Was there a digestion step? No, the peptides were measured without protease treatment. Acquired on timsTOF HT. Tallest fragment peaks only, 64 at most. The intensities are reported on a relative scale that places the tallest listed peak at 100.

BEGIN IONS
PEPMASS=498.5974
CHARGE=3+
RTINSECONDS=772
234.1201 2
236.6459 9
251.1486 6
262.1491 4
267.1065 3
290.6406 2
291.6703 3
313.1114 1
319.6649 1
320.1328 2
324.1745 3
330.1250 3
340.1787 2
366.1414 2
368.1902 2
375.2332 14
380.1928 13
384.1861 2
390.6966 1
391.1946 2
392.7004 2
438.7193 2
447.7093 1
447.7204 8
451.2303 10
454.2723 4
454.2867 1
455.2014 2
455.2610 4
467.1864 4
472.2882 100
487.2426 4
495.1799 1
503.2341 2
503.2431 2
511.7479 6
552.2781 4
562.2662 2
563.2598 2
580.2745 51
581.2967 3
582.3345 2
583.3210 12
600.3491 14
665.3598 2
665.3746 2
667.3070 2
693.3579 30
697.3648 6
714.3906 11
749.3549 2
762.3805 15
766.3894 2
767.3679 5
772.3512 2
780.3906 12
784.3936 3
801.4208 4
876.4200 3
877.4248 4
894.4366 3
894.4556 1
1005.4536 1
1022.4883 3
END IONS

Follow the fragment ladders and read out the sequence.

The precursor appears at m/z 498.5974 with charge 3+; its neutral mass is 1492.770 Da.

y series, reading in from the C-terminus, initial value water plus a proton (19.018):
y2 262.1491: +243.1313 = a gap consistent with D + K, or R + S
y3 375.2332: +113.0841 = L/I
y4 472.2882: +97.0550 = P
y5 600.3491: +128.0609 = Q
y6 714.3906: +114.0415 = N
y7 801.4208: +87.0302 = S
What remains between the final y ion and the whole peptide (MH+)? 692.36 = a stretch of undetermined residues

b fragments, read from the N-terminus, starting with one proton (1.007):
b2 251.1486: +250.1413 = a gap consistent with H + L/I
b3 380.1928: +129.0442 = E
b4 451.2303: +71.0375 = A
b5 580.2745: +129.0442 = E
b6 693.3579: +113.0834 = L/I
b7 780.3906: +87.0327 = S
b8 894.4366: +114.0460 = N
b9 1022.4883: +128.0517 = Q

These steps get as far as [gap 250.1413]EAELSNQPL[gap 243.1313], leaving the gaps open. L = Leu or Ile.

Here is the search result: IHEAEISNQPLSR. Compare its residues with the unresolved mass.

- IH: calculated 250.143, observed 250.1413
- SR: calculated 243.133, observed 243.1313
Its calculated mass is 1492.763 Da, and the precursor gives 1492.770.

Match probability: 99%
Peak identities: 236.6459 y(4)²⁺, 251.1486 b(2), 262.1491 y(2), 267.1065 int HE, 290.6406 b(5)²⁺, 291.6703 y(5)-H2O²⁺, 375.2332 y(3), 380.1928 b(3), 390.6966 b(7)²⁺, 392.7004 y(7)-NH3²⁺, 438.7193 b(8)-H2O²⁺, 447.7204 b(8)²⁺, 451.2303 b(4), 454.2723 y(4)-H2O, 455.2610 y(4)-NH3, 467.1864 int HEAE, 472.2882 y(4), 503.2341 b(9)-NH3²⁺, 511.7479 b(9)²⁺, 552.2781 a(5), 562.2662 b(5)-H2O, 580.2745 b(5), 582.3345 y(5)-H2O, 583.3210 y(5)-NH3, 600.3491 y(5), 665.3598 a(6), 693.3579 b(6), 697.3648 y(6)-NH3, 714.3906 y(6), 762.3805 b(7)-H2O, 780.3906 b(7), 784.3936 y(7)-NH3, 801.4208 y(7), 876.4200 b(8)-H2O, 894.4366 b(8), 1005.4536 b(9)-NH3, 1022.4883 b(9)